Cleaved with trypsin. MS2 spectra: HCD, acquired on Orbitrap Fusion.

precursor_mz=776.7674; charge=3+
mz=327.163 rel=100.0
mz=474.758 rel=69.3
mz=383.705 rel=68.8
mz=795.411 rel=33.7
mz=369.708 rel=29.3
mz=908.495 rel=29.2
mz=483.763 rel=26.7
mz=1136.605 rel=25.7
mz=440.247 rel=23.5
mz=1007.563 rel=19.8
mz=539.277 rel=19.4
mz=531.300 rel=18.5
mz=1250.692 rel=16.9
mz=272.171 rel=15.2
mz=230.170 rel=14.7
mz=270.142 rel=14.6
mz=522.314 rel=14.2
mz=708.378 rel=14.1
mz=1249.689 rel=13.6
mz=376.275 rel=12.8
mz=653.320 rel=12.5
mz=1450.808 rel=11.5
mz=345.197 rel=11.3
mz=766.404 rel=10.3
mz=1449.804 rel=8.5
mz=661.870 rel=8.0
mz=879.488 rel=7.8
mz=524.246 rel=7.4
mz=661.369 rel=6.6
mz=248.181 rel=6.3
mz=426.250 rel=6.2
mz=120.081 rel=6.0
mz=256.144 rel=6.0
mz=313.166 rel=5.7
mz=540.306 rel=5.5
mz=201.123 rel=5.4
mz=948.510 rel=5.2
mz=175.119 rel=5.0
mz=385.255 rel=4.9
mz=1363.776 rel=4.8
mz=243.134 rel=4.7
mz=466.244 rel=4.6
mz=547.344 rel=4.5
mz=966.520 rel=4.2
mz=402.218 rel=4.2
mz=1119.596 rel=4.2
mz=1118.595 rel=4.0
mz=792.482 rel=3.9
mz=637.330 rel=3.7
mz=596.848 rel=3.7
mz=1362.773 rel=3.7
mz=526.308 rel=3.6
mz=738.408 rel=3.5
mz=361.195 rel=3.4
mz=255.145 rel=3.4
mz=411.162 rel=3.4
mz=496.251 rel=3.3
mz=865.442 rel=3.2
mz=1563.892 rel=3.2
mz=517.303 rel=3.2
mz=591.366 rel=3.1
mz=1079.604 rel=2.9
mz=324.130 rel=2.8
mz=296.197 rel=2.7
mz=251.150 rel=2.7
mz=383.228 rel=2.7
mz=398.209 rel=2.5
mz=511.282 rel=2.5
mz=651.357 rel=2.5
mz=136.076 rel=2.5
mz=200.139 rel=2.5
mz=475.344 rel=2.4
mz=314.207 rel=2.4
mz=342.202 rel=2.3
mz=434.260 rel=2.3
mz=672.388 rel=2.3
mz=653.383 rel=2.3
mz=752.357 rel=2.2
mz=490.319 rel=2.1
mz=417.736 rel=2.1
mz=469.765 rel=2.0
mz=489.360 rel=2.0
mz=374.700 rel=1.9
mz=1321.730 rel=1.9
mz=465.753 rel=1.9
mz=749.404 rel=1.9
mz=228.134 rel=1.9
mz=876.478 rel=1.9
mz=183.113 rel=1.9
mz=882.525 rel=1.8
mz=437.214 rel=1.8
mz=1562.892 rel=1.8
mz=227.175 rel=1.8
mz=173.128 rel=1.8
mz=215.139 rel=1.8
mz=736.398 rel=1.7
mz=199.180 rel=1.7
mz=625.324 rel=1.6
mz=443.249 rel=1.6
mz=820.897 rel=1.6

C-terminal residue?
Arginine, i.e. R.

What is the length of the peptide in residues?
Residues: 19.

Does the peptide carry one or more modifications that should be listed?
Yes, report a TMT 6/10/11-plex tag on the N-terminus.

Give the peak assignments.
327.163 -> b(4)++, 474.758 -> b(7)-H2O++, 383.705 -> b(5)++, 795.411 -> y(7), 908.495 -> y(8), 483.763 -> b(7)++, 1136.605 -> y(10), 440.247 -> b(6)++, 1007.563 -> y(9), 539.277 -> b(3), 531.300 -> b(8)-H2O++, 1250.692 -> y(11) 13C, 272.171 -> y(2), 230.170 -> whole tag, 270.142 -> b(3)++, 522.314 -> y(4), 708.378 -> y(6), 1249.689 -> y(11), 653.320 -> b(4), 1450.808 -> y(13) 13C, 345.197 -> b(1), 766.404 -> b(5), 1449.804 -> y(13), 661.870 -> b(10)++ 13C, 879.488 -> b(6), 661.369 -> b(10)++, 540.306 -> b(8)++, 201.123 -> LS internal, 948.510 -> b(7)-H2O, 175.119 -> y(1), 385.255 -> y(3), 1363.776 -> y(12) 13C, 243.134 -> LE internal, 966.520 -> b(7), 402.218 -> b(2), 1119.596 -> y(10)-H2O 13C, 1118.595 -> y(10)-H2O, 596.848 -> b(9)++, 1362.773 -> y(12), 738.408 -> a(5), 255.145 -> y(2)-NH3, 411.162 -> SGEH internal, 1563.892 -> y(14) 13C, 1079.604 -> b(8), 324.130 -> GEH internal, 296.197 -> LLS-H2O internal, 251.150 -> HL internal, 398.209 -> y(7)++, 511.282 -> a(3), 651.357 -> y(5), 200.139 -> NL-CO internal, 314.207 -> LLS internal, 342.202 -> LEV internal, 374.700 -> b(5)-H2O++, 1321.730 -> b(10), 228.134 -> NL internal, 183.113 -> LS-H2O internal, 437.214 -> GEHL internal, 1562.892 -> y(14), 227.175 -> LL internal, 173.128 -> LS-CO internal, 215.139 -> LE-CO internal, 199.180 -> LL-CO internal, 625.324 -> a(4), 443.249 -> SLLE internal

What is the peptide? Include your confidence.
[TMT6plex]-DGHNLLSLLEVLSGEHLPR
Estimated confidence: 0.99

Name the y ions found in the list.
y1, y2, y3, y4, y5, y6, y7, y8, y9, y10, y11, y12, y13 and y14.

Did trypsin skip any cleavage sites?
None present.

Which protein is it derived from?
Short stop, isoform A (shot, A1Z9J1), residues 178 to 196.